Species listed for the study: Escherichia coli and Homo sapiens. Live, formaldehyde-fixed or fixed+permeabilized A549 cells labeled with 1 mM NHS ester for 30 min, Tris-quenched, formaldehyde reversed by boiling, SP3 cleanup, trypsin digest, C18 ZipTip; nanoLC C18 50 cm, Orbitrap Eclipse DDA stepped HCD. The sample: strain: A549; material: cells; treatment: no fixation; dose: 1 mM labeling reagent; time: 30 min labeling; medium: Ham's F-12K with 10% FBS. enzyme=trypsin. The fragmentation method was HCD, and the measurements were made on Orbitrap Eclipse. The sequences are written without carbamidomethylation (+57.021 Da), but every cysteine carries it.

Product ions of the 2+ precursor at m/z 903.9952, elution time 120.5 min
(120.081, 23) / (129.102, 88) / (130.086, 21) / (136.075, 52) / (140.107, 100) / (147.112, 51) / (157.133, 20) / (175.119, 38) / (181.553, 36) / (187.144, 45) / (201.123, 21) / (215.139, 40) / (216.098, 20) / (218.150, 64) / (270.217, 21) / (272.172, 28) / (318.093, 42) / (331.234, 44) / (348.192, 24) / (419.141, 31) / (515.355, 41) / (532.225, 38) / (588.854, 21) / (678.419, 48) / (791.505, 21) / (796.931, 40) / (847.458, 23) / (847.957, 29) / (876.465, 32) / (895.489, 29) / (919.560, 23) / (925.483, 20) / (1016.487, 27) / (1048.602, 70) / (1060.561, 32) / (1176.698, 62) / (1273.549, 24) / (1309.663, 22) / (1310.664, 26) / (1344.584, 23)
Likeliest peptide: LTSDDVKEQIYK[+56.0262]LAK
ID confidence: 90%
PTMs: propionylation on K12
Formula: C81H135N19O27
Calculated monoisotopic mass: 1805.9775 Da
Intensity explained: 68%
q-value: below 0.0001
Protein: Small ribosomal subunit protein uS15 (RPS13, P62277)
Location: 28-42
Organism: Homo sapiens
Precursor neutral mass: 1805.976 Da
Order not fixed by the main ion series: S3-D5
Matched peaks:
(120.081, 23) [none] / (129.102, 88) [y(1)-18] / (130.086, 21) [y(1)-17] / (136.075, 52) [imm Y] / (140.107, 100) [none] / (147.112, 51) [y(1)] / (157.133, 20) [none] / (175.119, 38) [none] / (181.553, 36) [none] / (187.144, 45) [a(2)] / (201.123, 21) [y(2)-17] / (215.139, 40) [b(2)] / (216.098, 20) [none] / (218.150, 64) [y(2)] / (270.217, 21) [none] / (272.172, 28) [none] / (318.093, 42) [int(SDD)] / (331.234, 44) [y(3)] / (348.192, 24) [int(YK[+56.0262])] / (419.141, 31) [int(TSDD)] / (515.355, 41) [y(4)] / (532.225, 38) [b(5)] / (588.854, 21) [y(9)(2+)] / (678.419, 48) [y(5)] / (791.505, 21) [y(6)] / (796.931, 40) [y(13)(2+)] / (847.458, 23) [y(14)(2+)] / (847.957, 29) [y(14)(2+) iso1] / (876.465, 32) [none] / (895.489, 29) [p-17(2+)] / (919.560, 23) [y(7)] / (925.483, 20) [none] / (1016.487, 27) [b(9)] / (1048.602, 70) [y(8)] / (1060.561, 32) [none] / (1176.698, 62) [y(9)] / (1273.549, 24) [none] / (1309.663, 22) [none] / (1310.664, 26) [none] / (1344.584, 23) [none]